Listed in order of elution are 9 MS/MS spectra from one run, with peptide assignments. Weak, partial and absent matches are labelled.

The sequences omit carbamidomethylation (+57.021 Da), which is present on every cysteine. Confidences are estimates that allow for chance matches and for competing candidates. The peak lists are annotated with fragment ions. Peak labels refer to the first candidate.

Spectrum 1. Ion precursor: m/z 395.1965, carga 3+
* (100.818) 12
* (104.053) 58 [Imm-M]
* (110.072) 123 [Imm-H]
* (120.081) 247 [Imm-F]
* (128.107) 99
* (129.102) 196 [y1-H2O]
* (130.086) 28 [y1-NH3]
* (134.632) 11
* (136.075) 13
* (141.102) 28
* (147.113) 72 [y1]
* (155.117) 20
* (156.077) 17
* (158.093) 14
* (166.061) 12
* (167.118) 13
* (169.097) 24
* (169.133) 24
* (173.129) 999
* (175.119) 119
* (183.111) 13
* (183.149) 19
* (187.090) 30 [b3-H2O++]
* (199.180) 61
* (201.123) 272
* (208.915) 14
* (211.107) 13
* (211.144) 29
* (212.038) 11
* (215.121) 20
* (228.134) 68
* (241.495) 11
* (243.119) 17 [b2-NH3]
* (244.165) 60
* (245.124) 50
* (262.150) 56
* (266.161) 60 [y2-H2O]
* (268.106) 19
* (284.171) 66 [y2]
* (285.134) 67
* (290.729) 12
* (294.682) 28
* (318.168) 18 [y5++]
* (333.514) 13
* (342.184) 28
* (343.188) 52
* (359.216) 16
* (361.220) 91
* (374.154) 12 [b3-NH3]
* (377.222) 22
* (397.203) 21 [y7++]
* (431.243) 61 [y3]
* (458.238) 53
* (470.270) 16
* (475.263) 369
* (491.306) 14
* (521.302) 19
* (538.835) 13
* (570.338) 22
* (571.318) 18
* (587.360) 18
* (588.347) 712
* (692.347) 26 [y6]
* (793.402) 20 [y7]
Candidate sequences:
1) KMMTGGFFHK: 0.99
Mass error: -0.1 ppm | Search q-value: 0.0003 | Taxon: Homo sapiens | Observed mass: 1182.568 Da

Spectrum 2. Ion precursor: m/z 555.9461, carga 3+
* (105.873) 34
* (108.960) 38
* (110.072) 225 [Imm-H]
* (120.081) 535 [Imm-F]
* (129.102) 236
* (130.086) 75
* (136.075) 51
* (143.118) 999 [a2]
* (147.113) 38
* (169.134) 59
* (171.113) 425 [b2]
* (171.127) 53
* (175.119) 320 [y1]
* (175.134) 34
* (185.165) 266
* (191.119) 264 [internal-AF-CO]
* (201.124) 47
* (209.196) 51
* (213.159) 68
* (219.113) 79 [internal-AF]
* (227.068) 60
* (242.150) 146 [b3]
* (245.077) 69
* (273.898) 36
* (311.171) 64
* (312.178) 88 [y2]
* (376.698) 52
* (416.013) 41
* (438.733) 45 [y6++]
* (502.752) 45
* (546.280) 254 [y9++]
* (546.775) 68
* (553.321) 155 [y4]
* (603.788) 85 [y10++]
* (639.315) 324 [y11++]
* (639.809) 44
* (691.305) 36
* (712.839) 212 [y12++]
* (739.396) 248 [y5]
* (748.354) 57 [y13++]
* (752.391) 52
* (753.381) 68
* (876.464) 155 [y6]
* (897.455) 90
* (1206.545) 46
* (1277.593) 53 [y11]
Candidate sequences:
1) GIAFADSGAHWQLHR: 0.99
Mass error: -0.4 ppm | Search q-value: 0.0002 | Taxon: Homo sapiens | Observed mass: 1664.816 Da

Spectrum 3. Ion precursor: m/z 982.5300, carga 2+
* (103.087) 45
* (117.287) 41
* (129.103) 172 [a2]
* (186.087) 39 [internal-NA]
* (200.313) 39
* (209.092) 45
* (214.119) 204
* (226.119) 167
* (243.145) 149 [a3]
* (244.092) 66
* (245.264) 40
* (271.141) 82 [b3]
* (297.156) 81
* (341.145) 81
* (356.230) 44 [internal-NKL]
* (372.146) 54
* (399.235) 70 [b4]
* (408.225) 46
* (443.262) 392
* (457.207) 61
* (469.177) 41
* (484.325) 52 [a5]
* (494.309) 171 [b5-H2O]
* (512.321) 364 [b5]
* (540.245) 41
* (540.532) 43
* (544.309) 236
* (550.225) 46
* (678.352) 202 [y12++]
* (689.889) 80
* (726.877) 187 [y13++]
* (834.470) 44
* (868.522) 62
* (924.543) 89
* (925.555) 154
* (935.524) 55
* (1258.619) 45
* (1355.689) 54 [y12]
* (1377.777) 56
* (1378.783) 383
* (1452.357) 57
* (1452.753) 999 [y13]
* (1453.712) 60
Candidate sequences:
1) GVNKLPPPSVMIEEINAR: 0.60
2) other: 0.40
Observed mass: 1963.045 Da
Probable second peptide in the scan: VNAGDQPGADLGPLITPQAK, charge 2, m/z 981.52; its peaks: 214.119 [b2], 443.262 [y4], 457.207 [b5], 544.309 [y5], 1377.777 [y14]

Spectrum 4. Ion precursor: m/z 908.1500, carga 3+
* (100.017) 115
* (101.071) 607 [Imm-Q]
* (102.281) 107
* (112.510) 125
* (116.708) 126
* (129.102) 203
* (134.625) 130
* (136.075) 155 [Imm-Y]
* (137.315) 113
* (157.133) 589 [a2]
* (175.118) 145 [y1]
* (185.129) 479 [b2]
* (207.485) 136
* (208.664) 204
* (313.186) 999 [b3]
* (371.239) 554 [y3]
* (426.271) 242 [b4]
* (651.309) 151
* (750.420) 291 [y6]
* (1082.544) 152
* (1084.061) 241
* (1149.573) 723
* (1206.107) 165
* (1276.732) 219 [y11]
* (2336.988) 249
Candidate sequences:
1) AIQIMYQNLQQDGLEKVHLEPVR: 0.90
Mass error: +0.3 ppm | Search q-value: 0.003 | Taxon: Homo sapiens | Observed mass: 2721.428 Da

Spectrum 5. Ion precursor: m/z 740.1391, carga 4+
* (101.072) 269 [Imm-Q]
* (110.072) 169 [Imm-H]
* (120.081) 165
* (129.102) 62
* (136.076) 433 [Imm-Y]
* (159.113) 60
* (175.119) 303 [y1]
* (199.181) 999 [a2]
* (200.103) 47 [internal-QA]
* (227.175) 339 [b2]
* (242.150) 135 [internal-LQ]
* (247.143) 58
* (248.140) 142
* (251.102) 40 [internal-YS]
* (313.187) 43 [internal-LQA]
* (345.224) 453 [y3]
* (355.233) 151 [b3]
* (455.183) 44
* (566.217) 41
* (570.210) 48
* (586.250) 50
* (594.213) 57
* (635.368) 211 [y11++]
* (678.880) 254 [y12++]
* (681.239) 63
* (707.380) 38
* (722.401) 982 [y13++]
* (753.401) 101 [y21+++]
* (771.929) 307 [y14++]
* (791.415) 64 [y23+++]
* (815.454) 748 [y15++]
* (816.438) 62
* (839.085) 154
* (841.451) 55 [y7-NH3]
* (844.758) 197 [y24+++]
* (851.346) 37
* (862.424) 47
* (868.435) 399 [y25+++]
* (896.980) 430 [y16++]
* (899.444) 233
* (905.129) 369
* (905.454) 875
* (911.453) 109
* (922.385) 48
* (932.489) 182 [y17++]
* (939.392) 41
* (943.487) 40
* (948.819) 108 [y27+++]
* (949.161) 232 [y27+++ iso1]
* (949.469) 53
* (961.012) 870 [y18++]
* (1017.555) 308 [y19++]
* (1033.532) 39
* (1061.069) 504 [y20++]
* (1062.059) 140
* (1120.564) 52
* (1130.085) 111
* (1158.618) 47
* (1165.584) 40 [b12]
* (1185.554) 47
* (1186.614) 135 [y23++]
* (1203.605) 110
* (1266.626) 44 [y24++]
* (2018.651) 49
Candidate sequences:
1) ILQACGGHSLGAYSVSSGIQLIREDVAR: 0.99
Mass error: +2.8 ppm | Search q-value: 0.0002 | Taxon: Homo sapiens | Observed mass: 2956.527 Da

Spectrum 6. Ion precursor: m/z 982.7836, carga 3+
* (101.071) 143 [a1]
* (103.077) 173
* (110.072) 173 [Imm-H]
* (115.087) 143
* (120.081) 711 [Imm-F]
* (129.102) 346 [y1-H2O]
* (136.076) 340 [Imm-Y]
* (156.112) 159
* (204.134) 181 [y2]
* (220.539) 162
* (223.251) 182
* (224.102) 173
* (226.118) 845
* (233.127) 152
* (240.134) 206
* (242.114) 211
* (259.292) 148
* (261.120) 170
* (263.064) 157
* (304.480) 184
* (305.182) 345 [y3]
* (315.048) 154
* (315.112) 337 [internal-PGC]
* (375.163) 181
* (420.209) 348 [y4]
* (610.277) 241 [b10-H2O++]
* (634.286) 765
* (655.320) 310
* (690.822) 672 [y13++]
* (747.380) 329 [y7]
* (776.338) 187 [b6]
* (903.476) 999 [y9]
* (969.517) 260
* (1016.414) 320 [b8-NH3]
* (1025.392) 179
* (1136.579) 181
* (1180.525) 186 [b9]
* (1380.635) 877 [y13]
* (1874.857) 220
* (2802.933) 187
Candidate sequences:
1) QESFFHWAFGVTEPGCYGVIDVDTGK: 0.90
Mass error: -1.4 ppm | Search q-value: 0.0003 | Taxon: Homo sapiens | Observed mass: 2945.329 Da

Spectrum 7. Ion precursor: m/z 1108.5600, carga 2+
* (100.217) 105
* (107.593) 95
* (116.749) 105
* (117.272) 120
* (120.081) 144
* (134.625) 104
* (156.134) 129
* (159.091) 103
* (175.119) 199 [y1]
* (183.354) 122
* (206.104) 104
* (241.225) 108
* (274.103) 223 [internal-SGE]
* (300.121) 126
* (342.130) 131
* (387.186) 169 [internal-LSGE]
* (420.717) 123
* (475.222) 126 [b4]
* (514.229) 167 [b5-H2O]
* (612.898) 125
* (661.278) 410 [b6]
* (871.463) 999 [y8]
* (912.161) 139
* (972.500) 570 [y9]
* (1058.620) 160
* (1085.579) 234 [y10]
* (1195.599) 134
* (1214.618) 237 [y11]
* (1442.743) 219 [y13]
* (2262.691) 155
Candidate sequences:
1) (pyro)-QYLSGELEVELTPQGTLAER: 0.90
Mass error: +2.1 ppm | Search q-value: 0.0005 | Taxon: Homo sapiens | Observed mass: 2215.105 Da

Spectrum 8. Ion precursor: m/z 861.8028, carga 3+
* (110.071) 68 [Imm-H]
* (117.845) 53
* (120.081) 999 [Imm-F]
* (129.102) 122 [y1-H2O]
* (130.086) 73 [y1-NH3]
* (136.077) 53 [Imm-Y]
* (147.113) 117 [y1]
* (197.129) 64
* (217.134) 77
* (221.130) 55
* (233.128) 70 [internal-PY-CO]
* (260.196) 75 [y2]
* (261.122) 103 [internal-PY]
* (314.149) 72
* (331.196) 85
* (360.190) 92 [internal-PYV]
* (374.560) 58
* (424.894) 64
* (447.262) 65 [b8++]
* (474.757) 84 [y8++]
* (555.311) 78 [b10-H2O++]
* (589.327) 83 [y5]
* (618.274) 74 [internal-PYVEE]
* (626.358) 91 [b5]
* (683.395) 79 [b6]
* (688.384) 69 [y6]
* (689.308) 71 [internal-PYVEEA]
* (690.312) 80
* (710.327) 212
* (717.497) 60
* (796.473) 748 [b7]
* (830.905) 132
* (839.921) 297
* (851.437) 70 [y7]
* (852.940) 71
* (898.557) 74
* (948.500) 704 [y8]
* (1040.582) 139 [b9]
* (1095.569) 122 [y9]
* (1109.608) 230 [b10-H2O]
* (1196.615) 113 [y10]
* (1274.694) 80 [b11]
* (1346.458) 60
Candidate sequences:
1) LVYHLGLPFSFLTFPYVEEAIK: 0.99
Mass error: +1.6 ppm | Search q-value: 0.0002 | Taxon: Homo sapiens | Observed mass: 2582.387 Da

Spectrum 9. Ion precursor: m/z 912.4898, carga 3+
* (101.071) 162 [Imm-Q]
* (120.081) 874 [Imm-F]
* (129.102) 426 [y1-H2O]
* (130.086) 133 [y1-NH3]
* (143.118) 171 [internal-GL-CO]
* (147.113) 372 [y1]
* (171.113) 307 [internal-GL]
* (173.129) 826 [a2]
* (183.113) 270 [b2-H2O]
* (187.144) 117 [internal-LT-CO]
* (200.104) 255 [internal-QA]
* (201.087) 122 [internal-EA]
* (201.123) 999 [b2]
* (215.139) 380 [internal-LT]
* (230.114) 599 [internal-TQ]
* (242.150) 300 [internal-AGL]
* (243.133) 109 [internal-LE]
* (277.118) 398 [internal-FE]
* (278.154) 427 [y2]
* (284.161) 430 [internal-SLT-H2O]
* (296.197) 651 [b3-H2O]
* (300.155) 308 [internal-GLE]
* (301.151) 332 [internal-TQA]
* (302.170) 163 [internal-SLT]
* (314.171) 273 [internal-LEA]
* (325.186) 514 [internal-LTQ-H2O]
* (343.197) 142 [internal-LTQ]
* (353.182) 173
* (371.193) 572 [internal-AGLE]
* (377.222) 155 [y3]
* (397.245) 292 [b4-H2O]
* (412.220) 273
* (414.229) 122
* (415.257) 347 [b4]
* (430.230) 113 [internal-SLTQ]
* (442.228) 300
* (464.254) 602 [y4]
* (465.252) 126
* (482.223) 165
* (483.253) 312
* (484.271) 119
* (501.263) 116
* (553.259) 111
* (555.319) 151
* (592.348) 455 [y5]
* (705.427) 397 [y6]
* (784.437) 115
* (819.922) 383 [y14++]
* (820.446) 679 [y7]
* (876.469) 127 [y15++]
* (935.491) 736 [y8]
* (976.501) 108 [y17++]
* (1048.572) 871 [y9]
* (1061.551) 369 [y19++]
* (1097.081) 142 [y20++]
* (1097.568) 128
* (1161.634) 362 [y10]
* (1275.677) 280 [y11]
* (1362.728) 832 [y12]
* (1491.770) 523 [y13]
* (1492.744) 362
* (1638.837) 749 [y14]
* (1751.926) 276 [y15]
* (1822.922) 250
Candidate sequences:
1) ISLTQAGLEALFESNLLDDLKSVMK: 0.99
Mass error: +0.5 ppm | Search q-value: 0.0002 | Taxon: Homo sapiens | Observed mass: 2734.448 Da

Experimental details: Species: Homo sapiens. Sample details: run type: fraction series; material: kidney cortex biopsy, pooled; fraction: gel slice 13. For digestion, trypsin was used. Data were collected on Q Exactive HF.